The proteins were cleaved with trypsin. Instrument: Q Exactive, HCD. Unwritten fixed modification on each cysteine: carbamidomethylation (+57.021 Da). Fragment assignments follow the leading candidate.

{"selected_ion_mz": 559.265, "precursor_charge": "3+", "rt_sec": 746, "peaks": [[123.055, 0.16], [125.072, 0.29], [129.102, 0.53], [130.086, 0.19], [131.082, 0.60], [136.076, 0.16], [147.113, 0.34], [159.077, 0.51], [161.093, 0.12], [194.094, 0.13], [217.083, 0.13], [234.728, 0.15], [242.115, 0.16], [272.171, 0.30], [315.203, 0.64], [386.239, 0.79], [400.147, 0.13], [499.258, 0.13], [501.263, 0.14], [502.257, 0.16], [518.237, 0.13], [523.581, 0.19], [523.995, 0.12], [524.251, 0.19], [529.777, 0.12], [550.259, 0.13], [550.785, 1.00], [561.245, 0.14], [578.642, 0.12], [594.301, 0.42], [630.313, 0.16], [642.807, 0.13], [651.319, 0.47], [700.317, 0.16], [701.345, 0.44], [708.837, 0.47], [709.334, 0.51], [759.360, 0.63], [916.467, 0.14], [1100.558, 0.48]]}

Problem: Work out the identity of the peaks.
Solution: 129.102: y1-H2O+, 130.086: y1-NH3+, 131.082: a2+, 147.113: y1+, 159.077: b2+, 217.083: TD internal, 242.115: b3-H2O+, 315.203: y3+, 386.239: y4+, 501.263: y5+, 502.257: y10++, 550.785: y11++, 594.301: y12++, 630.313: y6+, 642.807: y13-NH3++, 651.319: y13++, 700.317: y14-NH3++, 701.345: y7+, 708.837: y14++, 709.334: y14++ M+1, 759.360: y15++, 916.467: y9+, 1100.558: y11+

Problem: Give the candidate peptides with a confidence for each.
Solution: ASTDNSPSSKAEDAPAK - 99%

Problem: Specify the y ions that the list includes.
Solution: y1, y3, y4, y5, y6, y7, y9, y10, y11, y12, y13, y14 and y15.